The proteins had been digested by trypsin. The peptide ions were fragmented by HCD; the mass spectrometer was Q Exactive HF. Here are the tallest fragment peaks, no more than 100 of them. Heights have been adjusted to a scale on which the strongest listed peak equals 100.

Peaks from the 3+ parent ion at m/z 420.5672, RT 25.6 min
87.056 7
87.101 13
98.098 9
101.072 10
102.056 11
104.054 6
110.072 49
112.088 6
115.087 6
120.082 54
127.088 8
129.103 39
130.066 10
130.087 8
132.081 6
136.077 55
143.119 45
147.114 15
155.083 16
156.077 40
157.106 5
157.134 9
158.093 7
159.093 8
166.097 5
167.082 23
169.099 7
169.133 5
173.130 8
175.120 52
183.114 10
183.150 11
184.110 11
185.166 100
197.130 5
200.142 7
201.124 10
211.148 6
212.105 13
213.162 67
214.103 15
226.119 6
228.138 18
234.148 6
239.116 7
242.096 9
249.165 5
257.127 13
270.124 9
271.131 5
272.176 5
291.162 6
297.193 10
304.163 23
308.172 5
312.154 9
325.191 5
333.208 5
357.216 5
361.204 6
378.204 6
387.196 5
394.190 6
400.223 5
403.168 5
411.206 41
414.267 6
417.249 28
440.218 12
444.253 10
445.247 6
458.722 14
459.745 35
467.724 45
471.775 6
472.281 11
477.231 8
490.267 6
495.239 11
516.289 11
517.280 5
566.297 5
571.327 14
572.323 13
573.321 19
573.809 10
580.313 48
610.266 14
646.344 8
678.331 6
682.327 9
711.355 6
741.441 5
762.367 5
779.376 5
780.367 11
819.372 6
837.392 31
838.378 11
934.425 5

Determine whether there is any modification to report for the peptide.
The answer is no.

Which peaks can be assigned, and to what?
a2+ (185.166), b2+ (213.162), Imm-H (110.072), y9++ (467.724), y1+ (156.077), y8+ (837.392), internal-GGI (228.138), y9-H2O++ (458.722), y5+ (610.266), y2+ (257.127), internal-PGG (212.105), internal-PGGID (440.218), y4+ (495.239), y7+ (780.367), y11++ (573.809), y9+++ (312.154), y4-H2O+ (477.231), y2-H2O+ (239.116), y3+ (394.190), y8-H2O+ (819.372), y7-H2O+ (762.367), internal-LPGG (325.191), y9+ (934.425)

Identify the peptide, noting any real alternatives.
LVLPGGIDTHTH
Certainty: 99%